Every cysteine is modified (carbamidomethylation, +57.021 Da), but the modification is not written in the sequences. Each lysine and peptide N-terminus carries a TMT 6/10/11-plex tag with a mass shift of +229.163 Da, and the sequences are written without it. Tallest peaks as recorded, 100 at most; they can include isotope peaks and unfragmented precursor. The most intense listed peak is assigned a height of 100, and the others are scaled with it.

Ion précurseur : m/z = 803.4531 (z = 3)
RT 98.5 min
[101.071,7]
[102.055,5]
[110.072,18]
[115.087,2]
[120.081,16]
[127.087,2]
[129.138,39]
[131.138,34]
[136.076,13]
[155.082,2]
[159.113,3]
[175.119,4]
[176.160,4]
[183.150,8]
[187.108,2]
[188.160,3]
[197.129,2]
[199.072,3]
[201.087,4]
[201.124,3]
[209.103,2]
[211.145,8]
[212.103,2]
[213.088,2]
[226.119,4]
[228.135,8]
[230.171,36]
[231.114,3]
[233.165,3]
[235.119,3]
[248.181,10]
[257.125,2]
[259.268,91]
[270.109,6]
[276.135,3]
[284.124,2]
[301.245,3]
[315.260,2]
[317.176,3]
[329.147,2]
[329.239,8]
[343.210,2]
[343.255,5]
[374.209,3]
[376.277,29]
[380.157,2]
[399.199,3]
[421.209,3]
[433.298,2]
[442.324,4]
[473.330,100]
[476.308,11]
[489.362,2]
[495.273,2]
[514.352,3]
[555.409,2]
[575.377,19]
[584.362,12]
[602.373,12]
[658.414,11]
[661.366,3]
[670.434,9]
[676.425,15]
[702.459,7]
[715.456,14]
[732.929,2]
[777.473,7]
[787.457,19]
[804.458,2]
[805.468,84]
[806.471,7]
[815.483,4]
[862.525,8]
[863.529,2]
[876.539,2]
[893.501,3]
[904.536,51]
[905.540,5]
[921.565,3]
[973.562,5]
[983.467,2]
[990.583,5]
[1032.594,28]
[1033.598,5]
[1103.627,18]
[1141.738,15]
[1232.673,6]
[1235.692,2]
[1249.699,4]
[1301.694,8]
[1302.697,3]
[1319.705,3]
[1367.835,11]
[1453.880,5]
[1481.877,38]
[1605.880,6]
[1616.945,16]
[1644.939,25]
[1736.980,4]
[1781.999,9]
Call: VFVTEVQAESVQFLEPK (prob. 99%)
Modifications: only the fixed ones
Molecular formula: C106[13C]8H180N22[15N]2O32
Calculated mass: 2407.3405 Da
Error: -1.2 ppm
Backbone bonds with an ion: 16 of 16
Protein's organism: Bacillus subtilis
Precursor neutral mass: 2407.337 Da
Assigned peaks: 101.071 imm(Q), 102.055 imm(E), 120.081 imm(F), 129.138 reporter ion, 131.138 reporter ion, 159.113 int SV-CO, 187.108 int SV, 201.087 int AE, 201.124 int VT, 228.135 int VQ, 230.171 intact tag, 276.135 int QF, 301.245 a1, 329.147 int QAE, 329.239 b1, 376.277 y1, 473.330 y2, 476.308 b2, 575.377 b3, 584.362 y3-H2O, 602.373 y3, 658.414 b4-H2O, 676.425 b4, 715.456 y4, 777.473 a5, 787.457 b5-H2O, 805.468 b5, 806.471 b5 isotope, 862.525 y5, 863.529 y5 isotope, 876.539 a6, 904.536 b6, 905.540 b6 isotope, 973.562 y6-NH3, 990.583 y6, 1032.594 b7, 1033.598 b7 isotope, 1103.627 b8, 1232.673 b9, 1301.694 b10-H2O, 1302.697 b10-H2O isotope, 1319.705 b10

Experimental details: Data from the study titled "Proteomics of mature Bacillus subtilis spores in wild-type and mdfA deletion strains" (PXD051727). The analysed material came from Bacillus subtilis PY79. Sample conditions: strain: PY79; material: mature spores; extract: high pH reversed-phase peptide fraction; fraction: 5. Digestion protease: trypsin. Acquisition instrument: Orbitrap Fusion.